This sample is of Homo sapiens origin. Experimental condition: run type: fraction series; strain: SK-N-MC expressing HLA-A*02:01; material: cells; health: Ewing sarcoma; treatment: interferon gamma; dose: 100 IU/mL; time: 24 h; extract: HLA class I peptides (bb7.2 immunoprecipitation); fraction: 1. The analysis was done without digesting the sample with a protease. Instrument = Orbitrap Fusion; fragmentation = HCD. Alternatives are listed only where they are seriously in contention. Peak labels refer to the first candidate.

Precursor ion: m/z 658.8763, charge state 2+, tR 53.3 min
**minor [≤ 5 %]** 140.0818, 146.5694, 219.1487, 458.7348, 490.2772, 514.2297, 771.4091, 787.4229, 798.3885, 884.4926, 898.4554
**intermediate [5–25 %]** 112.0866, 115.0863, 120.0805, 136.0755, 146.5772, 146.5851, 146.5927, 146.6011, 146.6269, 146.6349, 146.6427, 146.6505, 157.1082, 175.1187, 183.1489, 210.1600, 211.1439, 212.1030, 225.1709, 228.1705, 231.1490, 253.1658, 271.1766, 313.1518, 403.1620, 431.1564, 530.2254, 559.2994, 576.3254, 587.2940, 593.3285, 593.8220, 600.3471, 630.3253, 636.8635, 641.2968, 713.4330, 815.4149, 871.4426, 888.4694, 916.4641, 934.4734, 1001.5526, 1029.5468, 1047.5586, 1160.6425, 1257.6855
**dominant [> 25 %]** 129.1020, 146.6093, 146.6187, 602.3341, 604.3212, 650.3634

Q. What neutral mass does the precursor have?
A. From (m/z − 1.00728) × 2 we get 1315.738 Da.

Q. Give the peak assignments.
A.
Imm-R-NH3 112.0866
Imm-Y 136.0755
b2-NH3 253.1658
y2-NH3 271.1766
PNT internal 313.1518
b8^2 458.7348
b4 490.2772
a5 576.3254
b5-NH3 587.2940
b10^2 593.3285
b5 604.3212
precursor-NH3^2 650.3634
y6 713.4330
a7 787.4229
b7-NH3 798.3885
b7 815.4149
y8 884.4926
a8 888.4694
b8-H2O 898.4554
b8 916.4641
a9 1001.5526
b9 1029.5468
y9 1047.5586
y10 1160.6425

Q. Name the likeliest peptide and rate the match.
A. RLYGNPNTLRL (confidence 99%)

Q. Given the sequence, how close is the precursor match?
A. Error in ppm: +1.5 (calculated m/z 658.8753).

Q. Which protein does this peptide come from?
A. Tubulin-specific chaperone C (TBCC, Q15814), residues 217 to 227.

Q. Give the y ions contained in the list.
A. y6, y8, y9 and y10.

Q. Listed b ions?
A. b4, b5, b7, b8, b9 and b10.